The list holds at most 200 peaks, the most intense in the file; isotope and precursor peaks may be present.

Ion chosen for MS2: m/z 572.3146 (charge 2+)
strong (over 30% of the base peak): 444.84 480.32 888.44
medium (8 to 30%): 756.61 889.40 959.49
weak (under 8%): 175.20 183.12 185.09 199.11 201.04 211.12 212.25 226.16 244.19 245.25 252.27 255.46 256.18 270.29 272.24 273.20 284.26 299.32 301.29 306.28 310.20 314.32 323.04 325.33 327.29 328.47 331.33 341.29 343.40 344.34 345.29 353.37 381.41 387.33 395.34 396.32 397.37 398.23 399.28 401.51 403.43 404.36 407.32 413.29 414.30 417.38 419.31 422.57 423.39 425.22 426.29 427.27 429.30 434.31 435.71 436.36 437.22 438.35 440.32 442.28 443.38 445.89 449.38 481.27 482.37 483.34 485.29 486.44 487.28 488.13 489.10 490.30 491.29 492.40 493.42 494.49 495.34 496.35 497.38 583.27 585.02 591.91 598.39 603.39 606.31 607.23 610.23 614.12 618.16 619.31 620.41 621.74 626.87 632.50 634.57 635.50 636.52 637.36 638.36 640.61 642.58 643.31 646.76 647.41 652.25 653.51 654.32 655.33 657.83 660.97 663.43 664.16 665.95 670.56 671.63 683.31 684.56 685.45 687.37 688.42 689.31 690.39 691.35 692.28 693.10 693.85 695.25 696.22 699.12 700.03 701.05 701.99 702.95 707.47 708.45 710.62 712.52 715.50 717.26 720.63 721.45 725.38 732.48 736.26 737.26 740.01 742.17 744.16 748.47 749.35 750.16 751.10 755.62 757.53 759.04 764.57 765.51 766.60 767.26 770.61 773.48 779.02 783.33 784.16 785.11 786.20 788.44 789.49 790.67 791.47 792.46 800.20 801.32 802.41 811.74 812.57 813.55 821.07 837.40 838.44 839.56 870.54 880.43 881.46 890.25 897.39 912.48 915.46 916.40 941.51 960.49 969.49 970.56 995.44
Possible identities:
- ALAPTAEALMR (99%)
Mods: none | Formula: C49H86N14O15S | Monoisotopic mass: 1142.6118 Da | Error: +2.5 ppm | Bonds covered: 6 of 10 | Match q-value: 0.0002 | Neutral mass: 1142.615 Da | Residues whose order the peaks leave open: A1-L2, A8-R11
Ion assignments:
- b2, 185.09
- b3, 256.18
- y7-H2O(2+), 387.33
- y8-H2O(2+), 435.71
- y8(2+), 444.84
- y9(2+), 480.32
- y4, 490.30
- y4 M+1, 491.29
- y5, 619.31
- y5 M+1, 620.41
- y6, 690.39
- y6 M+1, 691.35
- y7, 791.47
- y7 M+1, 792.46
- y8, 888.44
- y8 M+1, 889.40
- y9, 959.49
- y9 M+1, 960.49

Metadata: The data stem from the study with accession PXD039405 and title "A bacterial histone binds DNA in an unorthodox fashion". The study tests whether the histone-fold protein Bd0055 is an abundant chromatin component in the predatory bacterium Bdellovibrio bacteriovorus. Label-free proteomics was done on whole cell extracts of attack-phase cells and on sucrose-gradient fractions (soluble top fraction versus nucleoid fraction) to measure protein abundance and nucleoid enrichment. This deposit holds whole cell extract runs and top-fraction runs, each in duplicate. Recorded for this sample: organism: Bdellovibrio bacteriovorus; material: cells; extract: sucrose gradient top fraction (soluble cytosolic proteins); method: LTQ Orbitrap Velos, CID, 120 min stepped gradient. Proteins were proteolysed with trypsin. Method used for fragmentation: CID. Low-resolution MS/MS; allow 0.5 m/z on fragment masses.